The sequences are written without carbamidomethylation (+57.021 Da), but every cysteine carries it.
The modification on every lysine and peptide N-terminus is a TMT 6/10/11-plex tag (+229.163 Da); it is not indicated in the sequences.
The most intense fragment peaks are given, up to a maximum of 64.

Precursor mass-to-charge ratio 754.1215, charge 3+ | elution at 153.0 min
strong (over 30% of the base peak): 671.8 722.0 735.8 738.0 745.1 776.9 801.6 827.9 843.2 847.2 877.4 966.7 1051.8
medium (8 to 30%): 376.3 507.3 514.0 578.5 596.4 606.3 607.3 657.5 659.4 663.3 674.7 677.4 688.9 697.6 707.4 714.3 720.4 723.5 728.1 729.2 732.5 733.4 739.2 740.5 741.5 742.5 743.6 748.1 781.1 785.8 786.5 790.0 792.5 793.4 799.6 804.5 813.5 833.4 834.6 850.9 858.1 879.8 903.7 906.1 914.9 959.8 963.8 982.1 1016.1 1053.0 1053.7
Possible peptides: {"VLVEKEGEAGIAVMK": 0.99}
Modified residues: only the fixed ones
Formula: C93[13C]12H181N20[15N]3O28S
Monoisotopic mass: 2259.3481 Da
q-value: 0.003
Order taken from the database: L2-E8
What each peak is:
376.3 → y1+
507.3 → y2+
606.3 → y3+
659.4 → y4-H2O+
671.8 → b8++
677.4 → y4+
707.4 → b9++
735.8 → b10++
792.5 → b11++
827.9 → b12++
877.4 → b13++
966.7 → y14++

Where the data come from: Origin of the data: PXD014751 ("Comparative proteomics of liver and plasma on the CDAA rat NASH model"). The specimen is from Rattus norvegicus. Experimental condition: strain: Han Wistar (RjHan:WI); time: 12 weeks on diet; diet: CDAA and CSAA animals mixed in one TMT plex. Proteins were digested with trypsin. Instrument used: Orbitrap Fusion Lumos. Fragmentation used: CID. Fragment tolerance: 0.5 m/z.